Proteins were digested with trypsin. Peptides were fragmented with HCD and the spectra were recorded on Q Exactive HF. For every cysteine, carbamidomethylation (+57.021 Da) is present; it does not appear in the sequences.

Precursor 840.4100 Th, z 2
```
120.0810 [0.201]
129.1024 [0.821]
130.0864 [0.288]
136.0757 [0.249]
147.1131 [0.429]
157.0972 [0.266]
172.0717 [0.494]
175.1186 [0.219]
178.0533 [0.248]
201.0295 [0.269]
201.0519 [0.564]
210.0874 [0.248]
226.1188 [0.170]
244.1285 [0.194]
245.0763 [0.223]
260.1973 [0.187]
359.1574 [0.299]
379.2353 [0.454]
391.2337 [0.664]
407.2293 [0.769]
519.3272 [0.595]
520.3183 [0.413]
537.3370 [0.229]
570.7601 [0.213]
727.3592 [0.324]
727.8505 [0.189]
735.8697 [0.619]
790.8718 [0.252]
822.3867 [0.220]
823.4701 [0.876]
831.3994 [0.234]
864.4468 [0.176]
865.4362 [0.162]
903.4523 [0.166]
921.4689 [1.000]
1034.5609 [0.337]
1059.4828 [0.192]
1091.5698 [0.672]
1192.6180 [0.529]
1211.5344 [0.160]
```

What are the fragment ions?
147.1131 [y1 +K], 391.2337 [y3 +PF], 519.3272 [y4 +K], 864.4468 [y7 +TED], 921.4689 [y8 +G], 1034.5609 [y9 +L], 1091.5698 [y10 +G], 1192.6180 [y11 +T], 790.8718 [y15++], 157.0972 [b2 +VG], 244.1285 [b3 +S], 359.1574 [b4 +D], 130.0864 [y1-NH3], 903.4523 [y8-H2O], 226.1188 [b3-H2O], 129.1024 [a2], 831.3994 [precursor-H2O++], 245.0763 [internal-DE], 120.0810 [immonium F]

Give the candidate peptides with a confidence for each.
VGSDETGLGTEDKPFK [99%]

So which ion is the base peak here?
Peak m/z 921.4689 -> y8: the last 8 residues (GTEDKPFK), charge 1+.

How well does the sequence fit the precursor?
The calculated m/z comes out at 840.4098, for an error of +0.3 ppm.